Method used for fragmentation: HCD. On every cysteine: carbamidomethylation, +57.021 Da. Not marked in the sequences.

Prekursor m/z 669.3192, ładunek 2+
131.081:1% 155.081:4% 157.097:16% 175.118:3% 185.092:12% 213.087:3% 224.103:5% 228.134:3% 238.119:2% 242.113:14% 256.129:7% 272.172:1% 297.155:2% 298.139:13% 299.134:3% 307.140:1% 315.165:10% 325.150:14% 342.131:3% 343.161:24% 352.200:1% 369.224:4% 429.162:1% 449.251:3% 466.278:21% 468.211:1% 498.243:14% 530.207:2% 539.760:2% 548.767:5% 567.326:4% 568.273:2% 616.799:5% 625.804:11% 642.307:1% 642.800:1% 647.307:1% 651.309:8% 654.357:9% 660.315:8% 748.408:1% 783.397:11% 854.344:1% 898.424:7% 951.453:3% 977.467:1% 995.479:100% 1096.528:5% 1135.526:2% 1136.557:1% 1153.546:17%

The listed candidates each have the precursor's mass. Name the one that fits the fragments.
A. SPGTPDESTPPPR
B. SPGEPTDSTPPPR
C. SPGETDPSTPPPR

Answer: A
The number of matched b and y ions is 17 for A, 13 for B and 12 for C.

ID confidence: secure
Fragment assignments: 155.081 int(PG), 157.097 a2+, 175.118 y1+, 185.092 b2+, 213.087 int(PD), 224.103 b3-H2O+, 238.119 int(PGT-H2O), 242.113 b3+, 256.129 int(PGT), 272.172 y2+, 315.165 a4+, 325.150 b4-H2O+, 342.131 int(PDE), 343.161 b4+, 352.200 y3-NH3+, 369.224 y3+, 429.162 int(PDES), 449.251 y4-NH3+, 466.278 y4+, 468.211 int(PGTPD), 498.243 y9++, 530.207 int(PDEST), 539.760 y10-H2O++, 548.767 y10++, 567.326 y5+, 568.273 y11-H2O++, 616.799 y12-H2O++, 625.804 y12++, 654.357 y6+, 660.315 prec-H2O++, 783.397 y7+, 898.424 y8+, 977.467 y9-H2O+, 995.479 y9+, 1096.528 y10+, 1153.546 y11+